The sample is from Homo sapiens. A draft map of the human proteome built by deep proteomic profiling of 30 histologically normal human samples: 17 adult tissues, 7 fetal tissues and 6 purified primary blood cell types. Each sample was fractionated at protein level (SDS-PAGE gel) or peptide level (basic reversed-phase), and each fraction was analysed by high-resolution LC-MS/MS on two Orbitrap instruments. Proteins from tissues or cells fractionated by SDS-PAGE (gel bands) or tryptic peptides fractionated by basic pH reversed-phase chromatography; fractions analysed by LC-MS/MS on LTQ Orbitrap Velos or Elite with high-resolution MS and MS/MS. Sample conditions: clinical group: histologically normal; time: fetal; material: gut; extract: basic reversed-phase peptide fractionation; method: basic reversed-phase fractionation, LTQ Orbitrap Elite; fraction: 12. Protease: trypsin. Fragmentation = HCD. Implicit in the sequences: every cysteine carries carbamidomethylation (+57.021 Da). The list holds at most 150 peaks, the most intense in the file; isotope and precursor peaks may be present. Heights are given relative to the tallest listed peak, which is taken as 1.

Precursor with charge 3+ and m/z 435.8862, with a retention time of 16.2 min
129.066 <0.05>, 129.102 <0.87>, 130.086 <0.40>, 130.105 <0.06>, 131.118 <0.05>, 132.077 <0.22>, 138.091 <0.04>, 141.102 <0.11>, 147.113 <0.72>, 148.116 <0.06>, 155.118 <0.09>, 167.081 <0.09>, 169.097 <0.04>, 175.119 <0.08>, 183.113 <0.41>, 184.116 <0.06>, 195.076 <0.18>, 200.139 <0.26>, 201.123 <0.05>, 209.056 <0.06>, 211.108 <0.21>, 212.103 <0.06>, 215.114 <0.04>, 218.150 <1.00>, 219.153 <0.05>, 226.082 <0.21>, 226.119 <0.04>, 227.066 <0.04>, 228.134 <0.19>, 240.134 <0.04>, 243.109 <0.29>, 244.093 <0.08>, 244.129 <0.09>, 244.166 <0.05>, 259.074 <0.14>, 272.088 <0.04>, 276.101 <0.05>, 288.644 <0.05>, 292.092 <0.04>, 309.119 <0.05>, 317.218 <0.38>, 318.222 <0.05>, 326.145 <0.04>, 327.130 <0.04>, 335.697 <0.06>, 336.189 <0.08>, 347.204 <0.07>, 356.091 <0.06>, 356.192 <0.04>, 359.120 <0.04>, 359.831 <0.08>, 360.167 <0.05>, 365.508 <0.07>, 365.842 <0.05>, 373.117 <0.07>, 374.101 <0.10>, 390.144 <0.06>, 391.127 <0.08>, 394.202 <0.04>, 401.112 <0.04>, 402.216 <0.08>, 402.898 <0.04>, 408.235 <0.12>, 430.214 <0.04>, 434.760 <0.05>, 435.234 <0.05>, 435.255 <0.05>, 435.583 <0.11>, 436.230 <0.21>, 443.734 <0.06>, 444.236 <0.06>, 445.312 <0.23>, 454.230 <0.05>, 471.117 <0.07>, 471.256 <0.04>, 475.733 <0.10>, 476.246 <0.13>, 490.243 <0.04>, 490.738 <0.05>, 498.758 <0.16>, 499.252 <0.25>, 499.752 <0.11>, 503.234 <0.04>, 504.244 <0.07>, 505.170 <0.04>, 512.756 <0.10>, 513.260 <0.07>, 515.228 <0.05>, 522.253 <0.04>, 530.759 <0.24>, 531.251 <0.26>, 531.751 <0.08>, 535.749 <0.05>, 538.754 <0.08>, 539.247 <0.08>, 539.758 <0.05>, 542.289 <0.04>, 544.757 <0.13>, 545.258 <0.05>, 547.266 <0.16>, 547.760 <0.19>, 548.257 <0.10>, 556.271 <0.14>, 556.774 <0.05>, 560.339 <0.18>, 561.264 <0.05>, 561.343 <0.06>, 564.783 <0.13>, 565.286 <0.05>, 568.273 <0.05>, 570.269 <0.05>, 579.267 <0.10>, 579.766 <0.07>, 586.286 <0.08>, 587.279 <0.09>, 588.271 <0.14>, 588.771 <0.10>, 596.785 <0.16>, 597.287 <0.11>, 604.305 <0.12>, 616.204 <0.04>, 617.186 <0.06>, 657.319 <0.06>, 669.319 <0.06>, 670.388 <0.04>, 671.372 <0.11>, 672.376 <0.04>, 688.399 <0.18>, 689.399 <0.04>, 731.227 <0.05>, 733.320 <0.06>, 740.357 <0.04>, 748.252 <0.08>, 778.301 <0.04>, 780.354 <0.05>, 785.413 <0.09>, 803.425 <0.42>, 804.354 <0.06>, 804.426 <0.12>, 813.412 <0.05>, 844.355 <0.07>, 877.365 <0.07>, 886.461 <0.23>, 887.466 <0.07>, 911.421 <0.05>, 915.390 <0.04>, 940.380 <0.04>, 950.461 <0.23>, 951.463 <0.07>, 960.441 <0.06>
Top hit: LNQM(ox)DQDKVAK (firm, 99%)
PTMs: oxidation on M4
Explained intensity: 56%
Protein: DNA replication licensing factor MCM2 (MCM2, P49736)
Protein positions: 735-745
Organism: Homo sapiens
Precursor neutral mass: 1304.637 Da
Residues the ladder does not order: none
Ions assigned: y2 = 218.150, y1-18 = 129.102, y1 = 147.113, y7 = 803.425, y1-17 = 130.086, y3 = 317.218, internal NQ = 243.109, y9-17^2 = 531.251, a2 = 200.139, y9-18^2 = 530.759, y8-64 = 886.461, y4 = 445.312, y8 = 950.461, b2-17 = 211.108, b2 = 228.134, y5 = 560.339, y6 = 688.399, y10^2 = 596.785, y10-17^2 = 588.271, y10-64^2 = 564.783, b9^2 = 544.757, y7 M+1 = 804.426, y6-17 = 671.372, y10^2 M+1 = 597.287, y10-17^2 M+1 = 588.771, y8^2 = 475.733, internal DK = 244.129, y7-18 = 785.413, y9-17^2 M+1 = 531.751, internal QM(ox)D = 391.127, internal DQ = 244.093, y6-17^2 = 336.189, y7^2 = 402.216, y8 M+1 = 951.463, y8-64 M+1 = 887.466, y1 M+1 = 148.116, y6-18^2 = 335.697, internal NQM(ox) = 390.144, y5 M+1 = 561.343, y8-64^2 M+1 = 444.236, y8-64^2 = 443.734, y1-18 M+1 = 130.105, b9^2 M+1 = 545.258, y2 M+1 = 219.153, b9-18^2 = 535.749, internal QM(ox) = 276.101, y10-64^2 M+1 = 565.286, y3 M+1 = 318.222, y2-17 = 201.123, internal QDKV = 471.256, internal NQ-28 = 215.114, internal DQD = 359.120, b3 = 356.192, prec-17^3 = 430.214, y6 M+1 = 689.399, y6-17 M+1 = 672.376, y6-18 = 670.388, internal NQM(ox)D = 505.170